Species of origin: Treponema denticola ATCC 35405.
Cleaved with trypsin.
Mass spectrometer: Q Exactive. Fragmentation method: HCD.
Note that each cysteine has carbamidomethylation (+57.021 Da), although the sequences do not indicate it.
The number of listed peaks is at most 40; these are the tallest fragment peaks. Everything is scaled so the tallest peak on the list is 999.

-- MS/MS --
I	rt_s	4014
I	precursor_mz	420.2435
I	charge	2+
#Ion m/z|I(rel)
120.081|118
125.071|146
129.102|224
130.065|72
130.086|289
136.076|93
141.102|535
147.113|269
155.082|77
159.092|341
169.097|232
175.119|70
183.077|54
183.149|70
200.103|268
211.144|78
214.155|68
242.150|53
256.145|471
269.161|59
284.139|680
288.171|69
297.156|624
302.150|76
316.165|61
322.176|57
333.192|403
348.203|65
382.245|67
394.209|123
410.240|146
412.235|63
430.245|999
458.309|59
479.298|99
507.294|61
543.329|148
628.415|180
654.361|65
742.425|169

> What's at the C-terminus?
The residue is lysine (K).

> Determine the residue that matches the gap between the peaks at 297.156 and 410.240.
The separation is 113.084, consistent with leucine or isoleucine (L/I) at residue mass 113.084.

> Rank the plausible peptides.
{"PAQLPWK": "firm"}

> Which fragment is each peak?
ion	m/z
y1-H2O	129.102
y1-NH3	130.086
a2	141.102
y1	147.113
Imm-W	159.092
b2	169.097
LP-CO internal	183.149
AQ internal	200.103
LP internal	211.144
QL-CO internal	214.155
QL internal	242.150
PW-CO internal	256.145
a3	269.161
PW internal	284.139
b3	297.156
y2-NH3	316.165
y2	333.192
a4	382.245
b4	410.240
y3-H2O	412.235
y3	430.245
a5	479.298
b5	507.294
y4	543.329
y5-NH3	654.361
y6	742.425

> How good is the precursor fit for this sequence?
From the calculated m/z, 420.2423, an error of +2.8 ppm follows.

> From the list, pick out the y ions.
y1, y2, y3, y4 and y6.

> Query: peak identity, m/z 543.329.
Ion y4 is the peak at m/z 543.329: the last 4 residues (LPWK), charge 1+.

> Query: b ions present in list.
b2, b3, b4 and b5.